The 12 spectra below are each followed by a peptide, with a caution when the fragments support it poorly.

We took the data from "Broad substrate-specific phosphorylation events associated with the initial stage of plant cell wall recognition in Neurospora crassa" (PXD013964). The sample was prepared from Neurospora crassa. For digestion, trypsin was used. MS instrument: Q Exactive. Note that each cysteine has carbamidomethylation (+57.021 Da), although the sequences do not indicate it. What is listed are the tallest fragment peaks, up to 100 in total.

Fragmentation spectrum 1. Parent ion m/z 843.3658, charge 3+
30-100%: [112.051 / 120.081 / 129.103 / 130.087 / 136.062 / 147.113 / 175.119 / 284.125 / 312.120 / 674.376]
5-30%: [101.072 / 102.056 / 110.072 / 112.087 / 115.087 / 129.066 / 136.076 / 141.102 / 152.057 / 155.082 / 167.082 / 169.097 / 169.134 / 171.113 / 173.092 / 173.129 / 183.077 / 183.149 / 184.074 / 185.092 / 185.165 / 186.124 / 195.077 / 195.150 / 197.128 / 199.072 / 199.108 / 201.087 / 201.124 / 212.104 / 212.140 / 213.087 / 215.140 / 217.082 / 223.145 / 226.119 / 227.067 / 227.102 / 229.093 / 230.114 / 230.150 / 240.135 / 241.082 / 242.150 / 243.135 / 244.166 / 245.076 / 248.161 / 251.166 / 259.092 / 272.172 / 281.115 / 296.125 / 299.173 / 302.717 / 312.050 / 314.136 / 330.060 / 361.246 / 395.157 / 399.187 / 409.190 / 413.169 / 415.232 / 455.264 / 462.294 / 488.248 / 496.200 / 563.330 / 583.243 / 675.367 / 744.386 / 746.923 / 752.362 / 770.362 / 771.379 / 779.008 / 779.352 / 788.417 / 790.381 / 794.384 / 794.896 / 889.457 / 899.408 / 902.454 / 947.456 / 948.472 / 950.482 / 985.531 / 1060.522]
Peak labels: 147.113 y1 +K; 248.161 y2 +T; 361.246 y3 +L; 462.294 y4 +T; 674.376 y6 +PD; 788.417 y7 +N; 902.454 y8 +N; 129.103 y1-18; 130.087 y1-17; 230.150 y2-18; 583.243 b10-98(2+); 101.072 imm. Q; 102.056 imm. E; 136.076 imm. Y
Call: AS[Phospho]ET[Phospho]TKQEIDYSLNNPDTLTK
Posterior probability: 0.25
Runners-up: AS[Phospho]ETT[Phospho]KQEIDYSLNNPDTLTK (confidence 0.20); ASET[Phospho]T[Phospho]KQEIDYSLNNPDTLTK (confidence 0.15); AS[Phospho]ETTKQEIDYS[Phospho]LNNPDTLTK (confidence 0.10)
Same sequence; the site is what is uncertain.

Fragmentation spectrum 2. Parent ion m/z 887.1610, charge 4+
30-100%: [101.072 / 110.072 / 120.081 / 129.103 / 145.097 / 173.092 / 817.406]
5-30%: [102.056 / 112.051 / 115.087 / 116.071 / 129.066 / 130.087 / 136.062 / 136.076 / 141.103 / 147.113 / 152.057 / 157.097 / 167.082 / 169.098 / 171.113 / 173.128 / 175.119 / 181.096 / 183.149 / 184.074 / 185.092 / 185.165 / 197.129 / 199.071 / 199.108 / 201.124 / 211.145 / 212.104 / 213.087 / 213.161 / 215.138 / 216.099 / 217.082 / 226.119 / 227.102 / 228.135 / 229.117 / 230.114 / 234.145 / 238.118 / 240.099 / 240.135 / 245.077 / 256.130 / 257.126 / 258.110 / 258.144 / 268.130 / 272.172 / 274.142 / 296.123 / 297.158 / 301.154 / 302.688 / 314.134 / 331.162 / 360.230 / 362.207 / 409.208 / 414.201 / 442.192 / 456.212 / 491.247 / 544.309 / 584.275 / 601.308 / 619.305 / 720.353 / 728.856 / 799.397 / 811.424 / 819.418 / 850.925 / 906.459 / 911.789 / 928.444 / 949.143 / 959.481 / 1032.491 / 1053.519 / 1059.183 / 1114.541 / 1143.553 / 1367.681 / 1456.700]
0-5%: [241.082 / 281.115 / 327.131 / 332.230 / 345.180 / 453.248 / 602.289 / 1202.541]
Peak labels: 147.113 y1 +K; 234.145 y2 +S; 362.207 y3 +Q; 491.247 y4 +E; 619.305 y5 +Q; 720.353 y6 +T; 817.406 y7 +P; 409.208 y7(2+); 1032.491 y9 +SQ; 1456.700 y13; 728.856 y13(2+); 173.092 b2 +TA; 274.142 b3 +T; 129.103 y1-18; 130.087 y1-17; 345.180 y3-17; 301.154 y5-18(2+); 799.397 y7-18; 928.444 y8-17; 1367.681 y25-17(2+); 256.130 b3-18; 145.097 a2; 297.158 PAQ internal; 414.201 SQPT internal; 442.192 EQPS internal; 456.212 PTQE internal; 101.072 imm. Q; 102.056 imm. E; 110.072 imm. H
Call: TATPS[Phospho]EQPSASKTHLSEKEPAQQSQPTQEQSK
Posterior probability: 0.20
Runners-up: TATPSEQPS[Phospho]ASKTHLSEKEPAQQSQPTQEQSK (confidence 0.20); TATPSEQPSAS[Phospho]KTHLSEKEPAQQSQPTQEQSK (confidence 0.15); TATPSEQPSASKTHLS[Phospho]EKEPAQQSQPTQEQSK (confidence 0.15)
Same sequence; the site is what is uncertain.

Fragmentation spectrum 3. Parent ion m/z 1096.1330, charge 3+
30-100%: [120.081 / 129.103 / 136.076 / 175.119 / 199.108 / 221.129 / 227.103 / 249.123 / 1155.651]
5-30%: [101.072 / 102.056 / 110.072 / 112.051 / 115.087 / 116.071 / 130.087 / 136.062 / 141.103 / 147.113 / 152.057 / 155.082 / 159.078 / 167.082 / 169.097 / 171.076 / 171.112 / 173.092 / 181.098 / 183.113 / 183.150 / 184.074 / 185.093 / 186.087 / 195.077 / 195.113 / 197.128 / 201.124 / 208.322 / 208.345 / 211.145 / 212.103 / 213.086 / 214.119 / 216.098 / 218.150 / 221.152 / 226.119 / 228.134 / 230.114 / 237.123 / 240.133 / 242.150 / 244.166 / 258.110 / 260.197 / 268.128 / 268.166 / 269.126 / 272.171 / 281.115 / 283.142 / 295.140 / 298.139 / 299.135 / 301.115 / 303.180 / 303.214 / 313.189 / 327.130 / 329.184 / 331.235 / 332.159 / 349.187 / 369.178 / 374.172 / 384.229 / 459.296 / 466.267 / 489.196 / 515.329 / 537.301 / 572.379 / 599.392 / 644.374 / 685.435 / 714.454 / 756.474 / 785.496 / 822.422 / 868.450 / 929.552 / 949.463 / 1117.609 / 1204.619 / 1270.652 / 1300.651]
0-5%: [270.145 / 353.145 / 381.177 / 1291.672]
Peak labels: 175.119 y1 +R; 303.180 y2 +Q; 515.329 y4 +LV; 685.435 y6 +GI; 756.474 y7 +A; 1155.651 y11; 822.422 y15(2+); 230.114 b2 +QT; 212.103 b2-18; 213.086 b2-17; 101.072 a1; 102.056 imm. E; 120.081 imm. F
Call: QTT[Phospho]MM[Oxidation]S[Phospho]NASDDTAIPEFDPNSTAGILVQR
Posterior probability: 0.25
Runners-up: QTT[Phospho]M[Oxidation]MS[Phospho]NASDDTAIPEFDPNSTAGILVQR (confidence 0.20); QTT[Phospho]M[Oxidation]MSNAS[Phospho]DDTAIPEFDPNSTAGILVQR (confidence 0.15); QTTM[Oxidation]MS[Phospho]NAS[Phospho]DDTAIPEFDPNSTAGILVQR (confidence 0.10)
Same sequence; the site is what is uncertain.

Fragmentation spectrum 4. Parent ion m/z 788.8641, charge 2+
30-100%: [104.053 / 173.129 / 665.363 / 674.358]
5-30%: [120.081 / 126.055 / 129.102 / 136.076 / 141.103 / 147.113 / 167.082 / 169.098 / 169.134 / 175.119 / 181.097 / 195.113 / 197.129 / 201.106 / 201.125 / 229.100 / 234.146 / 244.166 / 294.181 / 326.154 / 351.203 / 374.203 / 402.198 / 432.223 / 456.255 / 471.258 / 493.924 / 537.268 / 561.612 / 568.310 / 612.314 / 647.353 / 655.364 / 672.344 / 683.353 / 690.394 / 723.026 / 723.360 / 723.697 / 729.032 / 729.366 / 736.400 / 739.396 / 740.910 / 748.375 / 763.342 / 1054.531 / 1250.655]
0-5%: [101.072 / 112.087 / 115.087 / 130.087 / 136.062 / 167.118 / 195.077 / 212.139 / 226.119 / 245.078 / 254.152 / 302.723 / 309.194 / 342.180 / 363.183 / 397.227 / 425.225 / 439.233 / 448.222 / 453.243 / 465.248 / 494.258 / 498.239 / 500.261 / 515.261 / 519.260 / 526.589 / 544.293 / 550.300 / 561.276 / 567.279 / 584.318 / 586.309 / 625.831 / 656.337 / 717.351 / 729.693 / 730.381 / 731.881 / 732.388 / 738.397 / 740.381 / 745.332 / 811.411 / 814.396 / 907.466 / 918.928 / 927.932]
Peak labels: 147.113 y1 +K; 234.146 y2 +S; 763.342 y7; 229.100 b2 +MP; 326.154 b3 +P; 425.225 b4 +V; 814.396 b8; 129.102 y1-18; 130.087 y1-17; 374.203 y4-98; 471.258 y5-98; 568.310 y6-98; 665.363 y7-98; 745.332 y7-18; 736.400 y8-98; 1054.531 y11-98; 1250.655 y13-98; 625.831 y13-98(2+); 674.358 y14-98(2+); 201.106 a2; 397.227 a4; 254.152 PVG internal; 294.181 PPV internal; 351.203 PPVG internal; 465.248 PPVGN internal; 515.261 PVGNF internal; 612.314 PPVGNF internal; 104.053 imm. M; 120.081 imm. F
Call: MPPVGNFAPPPS[Phospho]ASK
Posterior probability: 0.95
Share of listed intensity explained: 45%
Bond coverage: 6 of 14
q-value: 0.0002
Taxon: Neurospora crassa

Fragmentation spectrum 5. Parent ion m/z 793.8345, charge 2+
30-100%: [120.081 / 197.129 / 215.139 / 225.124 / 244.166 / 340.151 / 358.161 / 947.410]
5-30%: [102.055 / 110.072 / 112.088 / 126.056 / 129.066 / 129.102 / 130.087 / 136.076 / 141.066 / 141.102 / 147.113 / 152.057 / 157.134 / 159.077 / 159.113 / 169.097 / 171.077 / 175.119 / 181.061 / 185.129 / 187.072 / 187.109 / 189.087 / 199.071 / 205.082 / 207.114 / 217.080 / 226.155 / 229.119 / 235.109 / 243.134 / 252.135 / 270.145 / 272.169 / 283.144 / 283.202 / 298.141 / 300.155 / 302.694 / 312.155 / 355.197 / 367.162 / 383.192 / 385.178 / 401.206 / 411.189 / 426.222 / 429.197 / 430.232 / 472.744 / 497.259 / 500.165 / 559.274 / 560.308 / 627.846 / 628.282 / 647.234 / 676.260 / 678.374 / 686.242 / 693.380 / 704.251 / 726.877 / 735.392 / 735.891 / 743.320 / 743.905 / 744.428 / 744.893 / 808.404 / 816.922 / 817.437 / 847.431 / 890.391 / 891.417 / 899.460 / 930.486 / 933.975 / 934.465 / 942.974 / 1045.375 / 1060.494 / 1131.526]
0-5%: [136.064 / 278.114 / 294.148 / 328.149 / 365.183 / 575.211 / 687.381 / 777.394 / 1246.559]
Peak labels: 147.113 y1 +K; 244.166 y2 +P; 430.232 y4 +GE; 559.274 y5 +E; 243.134 b2 +EL; 358.161 b3 +D; 429.197 b4 +A; 129.102 y1-18; 130.087 y1-17; 226.155 y2-18; 355.197 y3-18; 743.320 y7-98; 890.391 y8-98; 947.410 y9-98; 1060.494 y10-98; 1131.526 y11-98; 1246.559 y12-98; 225.124 b2-18; 340.151 b3-18; 411.189 b4-18; 102.055 a1; 215.139 a2; 401.206 a4; 157.134 AL-28 internal; 159.077 DA-28 internal; 185.129 AL internal; 187.072 DA internal; 229.119 LD internal; 300.155 LDA internal; 120.081 imm. F
Call: ELDALGFDS[Phospho]EGEPK
Posterior probability: 0.99
Share of listed intensity explained: 53%
Bond coverage: 7 of 13
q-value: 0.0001
Taxon: Neurospora crassa

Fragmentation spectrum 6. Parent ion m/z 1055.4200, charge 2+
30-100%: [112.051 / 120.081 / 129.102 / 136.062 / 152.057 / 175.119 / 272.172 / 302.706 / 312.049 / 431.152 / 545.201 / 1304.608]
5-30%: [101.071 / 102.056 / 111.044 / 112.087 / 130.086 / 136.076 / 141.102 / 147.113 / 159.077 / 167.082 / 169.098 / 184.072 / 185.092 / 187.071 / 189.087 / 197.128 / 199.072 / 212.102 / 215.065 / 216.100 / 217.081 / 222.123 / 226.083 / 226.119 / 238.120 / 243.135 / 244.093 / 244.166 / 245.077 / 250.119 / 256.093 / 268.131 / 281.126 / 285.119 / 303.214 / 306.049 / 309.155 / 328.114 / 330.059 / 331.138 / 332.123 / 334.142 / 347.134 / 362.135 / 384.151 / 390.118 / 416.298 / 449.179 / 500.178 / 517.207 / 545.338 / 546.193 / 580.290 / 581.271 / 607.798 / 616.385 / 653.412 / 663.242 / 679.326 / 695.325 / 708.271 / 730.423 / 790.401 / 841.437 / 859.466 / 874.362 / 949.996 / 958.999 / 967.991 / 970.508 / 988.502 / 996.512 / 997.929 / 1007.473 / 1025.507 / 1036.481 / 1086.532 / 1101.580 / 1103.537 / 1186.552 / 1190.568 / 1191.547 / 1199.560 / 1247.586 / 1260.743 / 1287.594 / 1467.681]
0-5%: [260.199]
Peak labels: 175.119 y1 +R; 303.214 y2 +K; 416.298 y3 +I; 545.338 y4 +E; 616.385 y5 +A; 730.423 y6 +N; 859.466 y7 +E; 988.502 y8 +E; 1103.537 y9 +D; 1190.568 y10 +S; 1247.586 y11 +G; 1304.608 y12 +G; 1467.681 y13 +Y; 215.065 b2 +[Acetyl]-GD; 362.135 b3 +F; 841.437 y7-18; 970.508 y8-18; 1287.594 y12-17; 431.152 b4-98; 545.201 b5-98; 708.271 b6-98; 187.071 a2; 334.142 a3; 102.056 imm. E; 112.087 imm. R-17; 120.081 imm. F; 136.076 imm. Y
Call: [Acetyl]-GDFS[Phospho]NYGGSDEENAEIKR
Posterior probability: 0.98
Share of listed intensity explained: 41%
Bond coverage: 15 of 17
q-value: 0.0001
Taxon: Neurospora crassa

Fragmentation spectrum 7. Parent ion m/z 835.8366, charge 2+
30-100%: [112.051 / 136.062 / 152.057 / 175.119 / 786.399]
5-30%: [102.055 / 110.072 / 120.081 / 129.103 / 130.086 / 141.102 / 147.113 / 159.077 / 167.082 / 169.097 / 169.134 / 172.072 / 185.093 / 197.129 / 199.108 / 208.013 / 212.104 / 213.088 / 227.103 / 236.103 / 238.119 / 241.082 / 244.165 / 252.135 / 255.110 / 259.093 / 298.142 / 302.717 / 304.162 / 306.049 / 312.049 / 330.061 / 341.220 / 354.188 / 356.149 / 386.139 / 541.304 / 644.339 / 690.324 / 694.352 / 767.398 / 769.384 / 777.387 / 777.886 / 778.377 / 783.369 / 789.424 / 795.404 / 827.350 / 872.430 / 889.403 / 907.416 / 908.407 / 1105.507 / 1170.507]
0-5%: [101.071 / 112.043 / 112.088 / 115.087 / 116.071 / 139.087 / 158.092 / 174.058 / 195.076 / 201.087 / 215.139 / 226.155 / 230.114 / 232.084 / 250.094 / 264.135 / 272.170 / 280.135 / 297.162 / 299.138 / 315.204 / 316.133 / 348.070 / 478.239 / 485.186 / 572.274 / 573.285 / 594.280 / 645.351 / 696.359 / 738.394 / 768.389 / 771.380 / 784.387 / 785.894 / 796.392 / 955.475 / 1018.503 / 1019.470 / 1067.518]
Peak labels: 175.119 y1 +R; 304.162 y2 +E; 644.339 y5 +PKD; 872.430 y7 +PM; 1019.470 y8 +M[Oxidation]; 594.280 y10(2+) +PA; 174.058 b1 +[Acetyl]-M; 158.092 y1-17; 386.139 b3-98; 102.055 imm. E; 112.088 imm. R-17
Call: [Acetyl]-MET[Phospho]PAM[Oxidation]PMPKDER
Posterior probability: 0.90
Share of listed intensity explained: 13%
Bond coverage: 7 of 12
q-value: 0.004
Taxon: Neurospora crassa

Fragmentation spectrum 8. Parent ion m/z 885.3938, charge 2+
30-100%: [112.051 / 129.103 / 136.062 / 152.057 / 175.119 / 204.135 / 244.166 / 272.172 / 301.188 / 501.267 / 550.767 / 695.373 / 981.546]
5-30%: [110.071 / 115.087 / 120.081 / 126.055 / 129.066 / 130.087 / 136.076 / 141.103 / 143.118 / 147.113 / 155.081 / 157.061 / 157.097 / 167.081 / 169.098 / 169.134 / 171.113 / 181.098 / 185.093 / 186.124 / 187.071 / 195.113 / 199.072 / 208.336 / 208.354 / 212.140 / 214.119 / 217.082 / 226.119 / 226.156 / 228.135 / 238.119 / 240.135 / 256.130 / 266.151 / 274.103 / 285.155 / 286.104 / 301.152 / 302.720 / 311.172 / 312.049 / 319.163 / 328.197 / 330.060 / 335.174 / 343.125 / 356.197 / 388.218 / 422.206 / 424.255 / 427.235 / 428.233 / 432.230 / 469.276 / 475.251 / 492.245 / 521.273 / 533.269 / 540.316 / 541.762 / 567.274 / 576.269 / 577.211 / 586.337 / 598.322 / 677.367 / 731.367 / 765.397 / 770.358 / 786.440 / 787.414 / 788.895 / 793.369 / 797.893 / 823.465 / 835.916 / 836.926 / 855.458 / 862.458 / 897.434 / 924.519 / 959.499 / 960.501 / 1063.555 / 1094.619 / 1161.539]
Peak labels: 147.113 y1 +K; 204.135 y2 +G; 301.188 y3 +P; 388.218 y4 +S; 475.251 y5 +S; 786.440 y8 +PTL; 576.269 y11(2+) +PTS[Phospho]; 185.093 b2 +SP; 256.130 b3 +A; 129.103 y1-18; 130.087 y1-17; 186.124 y2-18; 855.458 y9-98; 428.233 y9-98(2+); 567.274 y11-18(2+); 167.081 b2-18; 238.119 b3-18; 335.174 b4-18; 422.206 b5-98; 521.273 b6-98; 157.097 a2; 228.135 a3; 266.151 PAP internal
Call: SPAPS[Phospho]VPTS[Phospho]PTLSSPGK
Posterior probability: 0.80
Runners-up: S[Phospho]PAPSVPTS[Phospho]PTLSSPGK (confidence 0.10); SPAPSVPT[Phospho]S[Phospho]PTLSSPGK (confidence 0.05)
Same sequence; the site is what is uncertain.
Taxon: Neurospora crassa

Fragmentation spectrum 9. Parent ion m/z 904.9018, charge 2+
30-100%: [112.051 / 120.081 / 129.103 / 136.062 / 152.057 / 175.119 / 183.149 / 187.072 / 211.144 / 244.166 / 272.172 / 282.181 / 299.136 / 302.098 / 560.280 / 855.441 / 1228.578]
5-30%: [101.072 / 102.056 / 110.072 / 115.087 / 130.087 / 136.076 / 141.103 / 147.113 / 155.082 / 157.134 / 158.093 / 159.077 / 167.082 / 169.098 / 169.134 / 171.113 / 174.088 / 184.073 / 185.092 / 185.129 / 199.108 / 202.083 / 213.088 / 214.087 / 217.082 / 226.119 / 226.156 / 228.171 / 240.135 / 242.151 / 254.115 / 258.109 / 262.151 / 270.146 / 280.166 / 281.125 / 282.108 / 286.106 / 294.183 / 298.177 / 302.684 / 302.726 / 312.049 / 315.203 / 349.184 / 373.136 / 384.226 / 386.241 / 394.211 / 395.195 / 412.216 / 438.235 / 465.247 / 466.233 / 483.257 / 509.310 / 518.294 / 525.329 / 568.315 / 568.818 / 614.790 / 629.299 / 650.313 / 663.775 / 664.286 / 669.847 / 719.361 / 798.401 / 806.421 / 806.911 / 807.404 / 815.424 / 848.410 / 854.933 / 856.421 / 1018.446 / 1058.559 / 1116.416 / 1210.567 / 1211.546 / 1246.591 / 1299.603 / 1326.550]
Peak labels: 175.119 y1 +R; 262.151 y2 +S; 349.184 y3 +S; 560.280 y5 +PN; 1116.416 y9; 1326.550 y11 +PL; 663.775 y11(2+); 202.083 b2 +NS; 299.136 b3 +P; 412.216 b4 +L; 483.257 b5 +A; 158.093 y1-17; 629.299 y6-98; 1018.446 y9-98; 1228.578 y11-98; 614.790 y11-98(2+); 1299.603 y12-98; 650.313 y12-98(2+); 184.073 b2-18; 281.125 b3-18; 282.108 b3-17; 394.211 b4-18; 395.195 b4-17; 465.247 b5-18; 466.233 b5-17; 174.088 a2; 384.226 a4; 280.166 SPL-18 internal; 282.181 PLA internal; 298.177 SPL internal; 101.072 imm. Q
Call: NSPLAPLTCQS[Phospho]PNSSR
Posterior probability: 0.95
Share of listed intensity explained: 31%
Bond coverage: 9 of 15
Taxon: Neurospora crassa

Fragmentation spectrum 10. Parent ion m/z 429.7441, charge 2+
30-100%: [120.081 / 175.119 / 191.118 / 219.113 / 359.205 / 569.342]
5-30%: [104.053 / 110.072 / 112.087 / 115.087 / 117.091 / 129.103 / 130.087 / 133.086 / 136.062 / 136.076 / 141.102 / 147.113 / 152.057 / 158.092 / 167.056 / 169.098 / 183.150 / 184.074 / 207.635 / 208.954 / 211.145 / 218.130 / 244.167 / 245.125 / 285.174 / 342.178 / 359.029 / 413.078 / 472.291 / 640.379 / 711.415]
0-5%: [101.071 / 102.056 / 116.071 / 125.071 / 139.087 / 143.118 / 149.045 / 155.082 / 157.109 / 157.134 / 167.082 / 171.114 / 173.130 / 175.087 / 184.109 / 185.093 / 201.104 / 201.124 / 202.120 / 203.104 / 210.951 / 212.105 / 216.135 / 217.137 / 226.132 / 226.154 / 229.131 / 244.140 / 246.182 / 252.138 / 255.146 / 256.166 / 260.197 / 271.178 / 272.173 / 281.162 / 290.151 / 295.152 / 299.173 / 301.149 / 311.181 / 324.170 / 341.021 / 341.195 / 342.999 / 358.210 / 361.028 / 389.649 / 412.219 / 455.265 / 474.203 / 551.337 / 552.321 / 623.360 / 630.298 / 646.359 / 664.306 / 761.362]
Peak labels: 175.119 y1 +R; 359.205 y3 +PS; 472.291 y4 +L; 569.342 y5 +P; 285.174 y5(2+); 640.379 y6 +A; 711.415 y7 +A; 219.113 b2 +FA; 290.151 b3 +A; 157.109 y1-18; 158.092 y1-17; 244.140 y2-18; 245.125 y2-17; 341.195 y3-18; 342.178 y3-17; 455.265 y4-17; 551.337 y5-18; 552.321 y5-17; 623.360 y6-17; 201.104 b2-18; 191.118 a2; 141.102 AP-28 internal; 167.082 PS-18 internal; 169.098 AP internal; 183.150 PL-28 internal; 185.093 PS internal; 211.145 PL internal; 112.087 imm. R-17; 120.081 imm. F
Call: FAAPLPSR
Posterior probability: 0.99
Share of listed intensity explained: 61%
Bond coverage: 6 of 7
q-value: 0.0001
Taxon: Neurospora crassa

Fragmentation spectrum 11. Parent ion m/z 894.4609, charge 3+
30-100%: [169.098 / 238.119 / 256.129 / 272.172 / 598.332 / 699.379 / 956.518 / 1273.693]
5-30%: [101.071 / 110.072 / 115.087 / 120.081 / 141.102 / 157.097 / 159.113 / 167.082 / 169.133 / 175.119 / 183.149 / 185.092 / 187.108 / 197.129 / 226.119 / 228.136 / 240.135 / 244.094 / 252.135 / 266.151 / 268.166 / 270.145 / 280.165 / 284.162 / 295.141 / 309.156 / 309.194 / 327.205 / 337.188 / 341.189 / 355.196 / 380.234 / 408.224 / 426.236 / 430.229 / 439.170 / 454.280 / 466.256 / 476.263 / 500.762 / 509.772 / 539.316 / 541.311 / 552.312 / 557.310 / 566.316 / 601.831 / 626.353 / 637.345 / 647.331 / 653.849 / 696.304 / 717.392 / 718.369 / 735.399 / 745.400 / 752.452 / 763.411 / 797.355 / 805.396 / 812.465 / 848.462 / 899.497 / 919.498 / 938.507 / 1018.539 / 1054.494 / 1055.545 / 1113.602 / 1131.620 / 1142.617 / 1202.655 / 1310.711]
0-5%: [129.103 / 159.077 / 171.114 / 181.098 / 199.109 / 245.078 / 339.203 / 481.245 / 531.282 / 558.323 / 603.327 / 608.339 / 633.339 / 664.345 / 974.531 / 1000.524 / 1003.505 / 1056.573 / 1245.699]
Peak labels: 175.119 y1 +R; 272.172 y2 +P; 439.170 y3 +S[Phospho]; 696.304 y6 +GSI; 797.355 y7 +T; 1054.494 y10 +GSL; 185.092 b2 +SP; 284.162 b3 +V; 355.196 b4 +A; 426.236 b5 +A; 539.316 b6 +L; 626.353 b7 +S; 763.411 b8 +H; 466.256 b10(2+) +PA; 1018.539 b11 +S; 509.772 b11(2+); 1131.620 b12 +I; 566.316 b12(2+); 1202.655 b13 +A; 601.831 b13(2+); 1273.693 b14 +A; 637.345 b14(2+); 341.189 y3-98; 454.280 y4-98; 541.311 y5-98; 598.332 y6-98; 699.379 y7-98; 812.465 y8-98; 899.497 y9-98; 956.518 y10-98; 1142.617 y12-98; 1310.711 y14-98; 167.082 b2-18; 266.151 b3-18; 337.188 b4-18; 408.224 b5-18; 608.339 b7-18; 745.400 b8-18; 1000.524 b11-18; 500.762 b11-18(2+); 1113.602 b12-18; 557.310 b12-18(2+); 1056.573 b24-18(2+); 157.097 a2; 327.205 a4; 1245.699 a14; 141.102 PA-28 internal; 159.077 AS internal; 159.113 SV-28 internal; 169.098 PA internal; 169.133 PV-28 internal; 171.114 VA internal; 187.108 SV internal; 197.129 PV internal; 238.119 PAS-18 internal; 240.135 AAP internal; 256.129 PAS internal; 268.166 PVA internal; 339.203 PVAA internal; 110.072 imm. H
Call: SPVAALSHPASIAAPASVGSLTGSIS[Phospho]PR
Posterior probability: 0.99
Share of listed intensity explained: 79%
Bond coverage: 18 of 27
Taxon: Neurospora crassa

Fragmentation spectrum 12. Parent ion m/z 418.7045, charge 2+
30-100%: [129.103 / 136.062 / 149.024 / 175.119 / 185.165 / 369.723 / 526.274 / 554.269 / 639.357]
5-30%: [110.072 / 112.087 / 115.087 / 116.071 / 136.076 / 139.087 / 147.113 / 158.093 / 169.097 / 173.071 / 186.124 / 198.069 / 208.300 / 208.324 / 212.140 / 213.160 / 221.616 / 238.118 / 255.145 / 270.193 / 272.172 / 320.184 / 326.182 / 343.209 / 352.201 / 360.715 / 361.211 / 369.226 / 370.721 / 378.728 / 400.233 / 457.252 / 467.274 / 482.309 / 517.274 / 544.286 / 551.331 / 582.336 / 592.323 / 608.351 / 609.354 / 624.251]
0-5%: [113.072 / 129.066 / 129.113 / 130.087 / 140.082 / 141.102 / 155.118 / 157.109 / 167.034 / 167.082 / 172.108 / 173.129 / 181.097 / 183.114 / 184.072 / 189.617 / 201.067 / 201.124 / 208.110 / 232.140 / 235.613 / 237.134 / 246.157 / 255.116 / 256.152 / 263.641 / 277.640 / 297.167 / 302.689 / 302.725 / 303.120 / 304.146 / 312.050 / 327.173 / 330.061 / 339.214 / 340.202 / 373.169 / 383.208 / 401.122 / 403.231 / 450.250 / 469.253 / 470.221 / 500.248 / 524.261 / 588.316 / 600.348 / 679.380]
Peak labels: 175.119 y1 +R; 246.157 y2 +A; 343.209 y3 +P; 400.233 y4 +G; 457.252 y5 +G; 624.251 y6 +S[Phospho]; 213.160 b2 +VL; 157.109 y1-18; 158.093 y1-17; 326.182 y3-17; 383.208 y4-17; 526.274 y6-98; 263.641 y6-98(2+); 639.357 y7-98; 320.184 y7-98(2+); 185.165 a2; 112.087 imm. R-17; 129.113 imm. R
Call: VLS[Phospho]GGPAR
Posterior probability: 0.99
Share of listed intensity explained: 29%
Bond coverage: 6 of 7
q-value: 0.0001
Taxon: Neurospora crassa